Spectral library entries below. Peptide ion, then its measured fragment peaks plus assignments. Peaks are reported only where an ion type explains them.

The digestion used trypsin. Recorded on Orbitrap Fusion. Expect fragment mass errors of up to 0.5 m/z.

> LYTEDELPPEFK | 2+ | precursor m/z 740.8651
617.52 999 = y5, 864.61 445 = b7, 618.48 323 = y5 isotope
846.56 281 = b7-H2O, 732.01 281 = parent-H2O++, 1204.79 191 = y10
865.61 178 = b7 isotope, 1205.82 112 = y10 isotope, 847.50 100 = b7-H2O isotope
974.66 98 = y8, 684.51 75 = y11++
Confidence in the match: fairly confident
Next best: LYSEEELPPEFK - doubtful